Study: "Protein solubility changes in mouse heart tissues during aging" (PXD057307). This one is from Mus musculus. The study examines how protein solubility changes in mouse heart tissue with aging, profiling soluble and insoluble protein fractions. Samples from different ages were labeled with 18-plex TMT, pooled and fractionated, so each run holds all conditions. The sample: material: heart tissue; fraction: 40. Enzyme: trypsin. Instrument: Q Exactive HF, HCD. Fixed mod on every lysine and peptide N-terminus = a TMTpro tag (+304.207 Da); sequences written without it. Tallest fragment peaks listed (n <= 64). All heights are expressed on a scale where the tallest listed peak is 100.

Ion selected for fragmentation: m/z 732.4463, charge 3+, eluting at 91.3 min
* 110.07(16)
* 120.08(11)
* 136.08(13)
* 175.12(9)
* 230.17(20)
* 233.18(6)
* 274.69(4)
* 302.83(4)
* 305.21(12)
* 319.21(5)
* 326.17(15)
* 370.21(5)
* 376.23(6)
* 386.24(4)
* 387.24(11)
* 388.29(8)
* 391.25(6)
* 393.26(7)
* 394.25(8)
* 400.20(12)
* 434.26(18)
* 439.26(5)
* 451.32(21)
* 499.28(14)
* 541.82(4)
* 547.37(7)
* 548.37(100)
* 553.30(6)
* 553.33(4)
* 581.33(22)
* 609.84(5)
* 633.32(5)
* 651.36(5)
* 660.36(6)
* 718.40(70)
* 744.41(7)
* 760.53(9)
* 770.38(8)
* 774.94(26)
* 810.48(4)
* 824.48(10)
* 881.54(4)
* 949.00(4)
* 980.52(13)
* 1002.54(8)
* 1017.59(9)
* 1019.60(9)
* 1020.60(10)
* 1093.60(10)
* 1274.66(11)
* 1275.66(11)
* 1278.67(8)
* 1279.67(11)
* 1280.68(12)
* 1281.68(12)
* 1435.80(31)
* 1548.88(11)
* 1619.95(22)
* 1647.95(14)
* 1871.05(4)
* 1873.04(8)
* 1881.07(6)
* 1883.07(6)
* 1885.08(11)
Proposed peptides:
1) EFPYRIPLDLVPK, probability 99%
Formula: C93[13C]14H169N19[15N]4O25 | Calculated monoisotopic mass: 2194.3011 Da | Explained intensity: 59% | Source protein: Complement C5 (C5, P06684) | Protein positions: 962-974
Peak identities: 548.37 [y2], 718.40 [b9^2], 1435.80 [b9], 774.94 [b10^2], 1619.95 [a11], 581.33 [b2], 451.32 [y1], 434.26 [b1], 326.17 [int PLD], 499.28 [b5^2], 1647.95 [b11], 136.08 [Imm-Y], 980.52 [b5-NH3], 305.21 [cleaved tag], 120.08 [Imm-F], 1548.88 [b10], 824.48 [b11^2], 1093.60 [b6-NH3], 760.53 [y4], 439.26 [int IPLD], 881.54 [y12^2], 274.69 [y2^2], 553.33 [a2]